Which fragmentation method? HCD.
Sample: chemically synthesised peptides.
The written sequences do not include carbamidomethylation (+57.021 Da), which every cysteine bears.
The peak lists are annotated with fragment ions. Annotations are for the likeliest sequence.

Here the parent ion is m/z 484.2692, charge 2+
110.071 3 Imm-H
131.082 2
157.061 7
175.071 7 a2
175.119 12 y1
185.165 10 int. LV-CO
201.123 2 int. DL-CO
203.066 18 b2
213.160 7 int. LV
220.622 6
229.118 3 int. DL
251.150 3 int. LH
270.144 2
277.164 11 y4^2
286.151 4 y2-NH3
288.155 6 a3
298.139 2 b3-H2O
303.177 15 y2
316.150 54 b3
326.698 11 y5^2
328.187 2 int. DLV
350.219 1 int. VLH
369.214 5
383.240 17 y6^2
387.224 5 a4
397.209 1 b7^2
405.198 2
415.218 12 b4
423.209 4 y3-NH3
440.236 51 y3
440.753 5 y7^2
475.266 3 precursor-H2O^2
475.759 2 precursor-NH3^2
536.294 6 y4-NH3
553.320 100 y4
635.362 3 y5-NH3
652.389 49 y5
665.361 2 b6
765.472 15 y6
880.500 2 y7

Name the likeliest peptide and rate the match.
SDLVLHQR (99%)

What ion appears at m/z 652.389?
The annotation at m/z 652.389 is y5, which stands for the last 5 residues (VLHQR), charge 1+.

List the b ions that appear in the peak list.
b2, b3, b4, b6 and b7.

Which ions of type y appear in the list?
y1, y2, y3, y4, y5, y6 and y7.

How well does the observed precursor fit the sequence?
The theoretical value, m/z 484.2696, yields a relative error of -0.9 ppm.